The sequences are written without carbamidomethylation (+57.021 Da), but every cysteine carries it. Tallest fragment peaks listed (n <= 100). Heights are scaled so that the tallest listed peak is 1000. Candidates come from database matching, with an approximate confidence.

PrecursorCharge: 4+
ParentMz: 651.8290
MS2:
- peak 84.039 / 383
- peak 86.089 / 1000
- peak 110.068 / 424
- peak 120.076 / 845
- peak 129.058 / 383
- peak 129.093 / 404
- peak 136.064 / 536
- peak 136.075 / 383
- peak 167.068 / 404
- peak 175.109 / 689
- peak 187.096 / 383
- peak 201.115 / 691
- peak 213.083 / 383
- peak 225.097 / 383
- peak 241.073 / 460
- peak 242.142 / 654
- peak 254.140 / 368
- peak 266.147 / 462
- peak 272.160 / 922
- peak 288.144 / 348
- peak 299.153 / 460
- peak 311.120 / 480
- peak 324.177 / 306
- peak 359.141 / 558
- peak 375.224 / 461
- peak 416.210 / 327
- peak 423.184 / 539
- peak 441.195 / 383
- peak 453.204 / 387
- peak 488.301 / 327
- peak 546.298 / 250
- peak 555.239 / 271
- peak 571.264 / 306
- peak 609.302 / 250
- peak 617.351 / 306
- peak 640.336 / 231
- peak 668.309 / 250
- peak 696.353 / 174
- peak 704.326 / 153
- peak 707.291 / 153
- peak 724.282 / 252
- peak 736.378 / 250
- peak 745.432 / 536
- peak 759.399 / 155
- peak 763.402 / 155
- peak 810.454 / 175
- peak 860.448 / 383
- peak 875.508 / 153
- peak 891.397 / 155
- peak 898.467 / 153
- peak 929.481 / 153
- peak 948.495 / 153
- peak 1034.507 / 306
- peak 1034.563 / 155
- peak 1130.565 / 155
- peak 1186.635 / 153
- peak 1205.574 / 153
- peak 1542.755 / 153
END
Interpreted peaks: y5+ = 617.351, y6+ +Q = 745.432, y7+ +D = 860.448, y9+ +SS = 1034.507, y8-H2O+ = 929.481, b4-H2O+ = 441.195
Best match: EEVTVSSLQEAVQAVSSDQELLSR
Match probability: 60%

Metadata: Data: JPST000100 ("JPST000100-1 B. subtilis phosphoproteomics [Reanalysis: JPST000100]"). Taxonomy: Bacillus subtilis. Experimental condition: extract: phosphopeptide enrichment. Proteins were proteolysed with trypsin. These spectra were measured on TripleTOF 5600.